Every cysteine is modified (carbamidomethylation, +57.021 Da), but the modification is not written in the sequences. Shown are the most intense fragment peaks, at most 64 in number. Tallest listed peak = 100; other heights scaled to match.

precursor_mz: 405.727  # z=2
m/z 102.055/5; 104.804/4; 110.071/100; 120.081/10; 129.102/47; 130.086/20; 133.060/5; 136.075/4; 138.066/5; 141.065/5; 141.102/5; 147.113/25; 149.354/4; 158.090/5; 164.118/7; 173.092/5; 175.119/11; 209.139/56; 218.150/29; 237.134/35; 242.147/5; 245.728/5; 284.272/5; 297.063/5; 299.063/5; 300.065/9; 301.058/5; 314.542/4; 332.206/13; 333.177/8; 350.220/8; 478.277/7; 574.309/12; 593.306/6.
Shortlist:
- HVLQDAK (prob. 98%)
PTMs: none
Chemical formula: C35H59N11O11
Share of listed intensity explained: 73%
Bonds covered: 5 of 6
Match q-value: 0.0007
Neutral mass: 809.439 Da
Peaks accounted for: 110.071 immonium H; 129.102 y1-18; 130.086 y1-17; 147.113 y1; 209.139 a2; 218.150 y2; 237.134 b2; 332.206 b3-18; 333.177 y3; 350.220 b3; 478.277 b4; 593.306 b5

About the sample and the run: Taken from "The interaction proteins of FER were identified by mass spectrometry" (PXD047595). The sample comes from Arabidopsis thaliana. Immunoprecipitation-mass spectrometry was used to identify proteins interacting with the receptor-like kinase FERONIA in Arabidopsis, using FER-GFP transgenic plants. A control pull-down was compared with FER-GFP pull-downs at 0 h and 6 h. Cleaved with trypsin. Instrument used: Q Exactive Plus. Fragmentation used: HCD.